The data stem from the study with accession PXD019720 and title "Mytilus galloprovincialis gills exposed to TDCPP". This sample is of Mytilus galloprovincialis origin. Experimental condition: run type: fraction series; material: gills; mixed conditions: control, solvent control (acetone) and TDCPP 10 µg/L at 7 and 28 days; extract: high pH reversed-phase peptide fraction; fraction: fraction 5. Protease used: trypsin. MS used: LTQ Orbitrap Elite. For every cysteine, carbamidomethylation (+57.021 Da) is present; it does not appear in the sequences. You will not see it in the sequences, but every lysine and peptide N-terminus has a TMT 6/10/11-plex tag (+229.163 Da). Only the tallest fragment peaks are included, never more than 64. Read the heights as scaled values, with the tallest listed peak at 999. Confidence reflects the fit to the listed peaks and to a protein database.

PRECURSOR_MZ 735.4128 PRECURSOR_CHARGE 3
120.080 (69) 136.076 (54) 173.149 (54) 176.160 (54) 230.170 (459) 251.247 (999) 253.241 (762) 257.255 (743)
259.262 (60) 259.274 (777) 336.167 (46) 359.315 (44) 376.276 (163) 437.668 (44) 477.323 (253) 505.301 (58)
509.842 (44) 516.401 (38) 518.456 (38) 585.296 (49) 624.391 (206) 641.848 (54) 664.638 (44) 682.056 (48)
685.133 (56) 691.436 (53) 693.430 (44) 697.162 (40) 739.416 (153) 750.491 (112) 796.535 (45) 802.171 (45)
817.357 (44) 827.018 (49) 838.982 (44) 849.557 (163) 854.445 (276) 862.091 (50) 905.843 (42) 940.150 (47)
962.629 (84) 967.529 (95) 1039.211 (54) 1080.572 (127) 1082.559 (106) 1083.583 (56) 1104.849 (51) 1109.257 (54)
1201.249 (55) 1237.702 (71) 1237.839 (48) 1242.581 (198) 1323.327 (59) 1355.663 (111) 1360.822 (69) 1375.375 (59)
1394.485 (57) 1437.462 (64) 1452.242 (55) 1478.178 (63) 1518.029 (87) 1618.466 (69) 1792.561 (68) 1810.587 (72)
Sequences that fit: {"KYVICDLDDFTK": "99%"}
PTMs: only the fixed ones; Chemical formula: C92[13C]12H165N18[15N]3O28S; Calculated monoisotopic mass: 2203.2167 Da; Matched intensity: 30%
Marked peaks:
| m/z | ion |
|---|---|
| 120.080 | imm F |
| 136.076 | imm Y |
| 230.170 | whole tag |
| 376.276 | y1 |
| 477.323 | y2 |
| 624.391 | y3 |
| 739.416 | y4 |
| 750.491 | b2 |
| 849.557 | b3 |
| 854.445 | y5 |
| 967.529 | y6 |
| 1082.559 | y7 |
| 1237.702 | b6 |
| 1242.581 | y8 |
| 1355.663 | y9 |